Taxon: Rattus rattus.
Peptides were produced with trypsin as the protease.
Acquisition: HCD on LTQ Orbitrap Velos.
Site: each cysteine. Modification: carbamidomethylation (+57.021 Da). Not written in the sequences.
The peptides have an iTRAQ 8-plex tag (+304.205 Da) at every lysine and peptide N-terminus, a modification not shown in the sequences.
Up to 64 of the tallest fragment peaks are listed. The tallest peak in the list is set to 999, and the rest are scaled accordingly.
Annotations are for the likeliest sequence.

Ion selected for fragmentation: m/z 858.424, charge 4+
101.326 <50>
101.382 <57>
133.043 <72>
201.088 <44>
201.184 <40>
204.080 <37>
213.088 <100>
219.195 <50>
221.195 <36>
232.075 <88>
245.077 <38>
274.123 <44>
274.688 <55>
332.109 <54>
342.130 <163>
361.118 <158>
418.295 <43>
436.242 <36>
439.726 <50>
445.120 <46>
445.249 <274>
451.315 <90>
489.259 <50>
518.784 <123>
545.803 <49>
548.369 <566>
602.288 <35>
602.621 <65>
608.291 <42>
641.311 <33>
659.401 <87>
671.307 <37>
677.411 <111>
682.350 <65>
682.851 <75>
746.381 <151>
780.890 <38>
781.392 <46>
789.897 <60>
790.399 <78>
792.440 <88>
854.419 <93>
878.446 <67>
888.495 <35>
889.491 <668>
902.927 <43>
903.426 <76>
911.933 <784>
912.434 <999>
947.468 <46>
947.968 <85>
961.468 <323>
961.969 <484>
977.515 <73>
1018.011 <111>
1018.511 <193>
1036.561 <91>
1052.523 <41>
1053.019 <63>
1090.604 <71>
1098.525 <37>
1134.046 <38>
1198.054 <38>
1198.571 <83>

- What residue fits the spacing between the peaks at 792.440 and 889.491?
  The difference is 97.051, which corresponds to proline (P), residue mass 97.053.

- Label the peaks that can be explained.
  133.043 is immonium C(cam), 201.088 is int(AE), 204.080 is int(CA-CO), 213.088 is int(PD), 232.075 is int(CA), 245.077 is int(ED), 274.123 is int(LC), 274.688 is y2 2+, 332.109 is int(SED), 342.130 is int(PDE), 361.118 is int(CAE), 418.295 is b1, 436.242 is y5-H2O 2+, 439.726 is b4 2+, 445.249 is y5 2+, 451.315 is y1, 489.259 is b5 2+, 518.784 is y6 2+, 545.803 is b6 2+, 548.369 is y2, 659.401 is y3-H2O, 677.411 is y3, 682.350 is b9 2+, 682.851 is b9 2+ 13C, 746.381 is b10 2+, 780.890 is b11-H2O 2+, 781.392 is b11-H2O 2+ 13C, 789.897 is b11 2+, 790.399 is b11 2+ 13C, 792.440 is y4, 854.419 is b12 2+, 878.446 is b4, 889.491 is y5, 902.927 is b13-H2O 2+, 903.426 is b13-NH3 2+, 911.933 is b13 2+, 912.434 is b13 2+ 13C, 961.468 is b14 2+, 961.969 is b14 2+ 13C, 977.515 is b5, 1018.011 is b15 2+, 1018.511 is b15 2+ 13C, 1036.561 is y6, 1090.604 is b6, 1198.054 is b18 2+, 1198.571 is b18 2+ 13C

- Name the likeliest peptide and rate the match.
  LCYHVLGTDQSEDVLCAEFPDEPK (prob. 0.99)